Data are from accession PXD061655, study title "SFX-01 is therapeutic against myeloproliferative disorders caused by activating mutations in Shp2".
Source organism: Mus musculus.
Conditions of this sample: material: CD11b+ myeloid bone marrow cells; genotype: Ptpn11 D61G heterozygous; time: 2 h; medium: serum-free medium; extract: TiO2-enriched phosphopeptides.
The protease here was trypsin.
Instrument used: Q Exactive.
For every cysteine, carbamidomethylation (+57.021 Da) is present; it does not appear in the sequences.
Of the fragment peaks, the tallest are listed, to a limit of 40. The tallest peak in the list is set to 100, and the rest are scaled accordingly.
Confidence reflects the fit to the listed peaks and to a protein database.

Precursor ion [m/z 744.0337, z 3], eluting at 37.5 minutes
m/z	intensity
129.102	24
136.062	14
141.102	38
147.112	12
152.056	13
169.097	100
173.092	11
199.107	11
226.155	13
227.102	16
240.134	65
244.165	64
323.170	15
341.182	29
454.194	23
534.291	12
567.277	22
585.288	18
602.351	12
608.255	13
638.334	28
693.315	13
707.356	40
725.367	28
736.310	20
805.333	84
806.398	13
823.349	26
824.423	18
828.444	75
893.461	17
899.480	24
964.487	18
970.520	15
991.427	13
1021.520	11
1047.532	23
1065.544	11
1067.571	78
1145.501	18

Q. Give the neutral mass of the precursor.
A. That works out to 2229.079 Da: (m/z − 1.00728) × 3.

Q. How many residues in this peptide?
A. Number of residues: 24.

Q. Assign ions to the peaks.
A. 169.097 is int PA; 805.333 is b9-H2O; 1067.571 is y11; 828.444 is y8; 240.134 is int PAA; 244.165 is y2; 141.102 is int PA-CO; 341.182 is int PAAT; 725.367 is b9-H3PO4; 638.334 is b8-H3PO4; 823.349 is b9; 899.480 is y9; 129.102 is y1-H2O; 736.310 is b8; 585.288 is int PESGTI; 964.487 is b12-H3PO4; 1145.501 is b13-H2O; 893.461 is b11-H3PO4; 227.102 is int PE; 970.520 is y10; 608.255 is b6; 991.427 is b11; 226.155 is y2-H2O; 693.315 is b16-NH3^2; 602.351 is y6; 147.112 is y1; 534.291 is y11^2; 199.107 is int TP; 173.092 is int AT; 1065.544 is b13-H3PO4

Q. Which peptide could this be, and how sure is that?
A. RAAS[+79.9663]AAGASPAATPAAPESGTIPK, 0.99

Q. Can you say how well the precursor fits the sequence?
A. That is an error of +0.1 ppm, since the calculated m/z is 744.0336.

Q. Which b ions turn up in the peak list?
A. b6, b8, b9 and b11.

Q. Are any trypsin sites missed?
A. Missed sites: 1, after R1.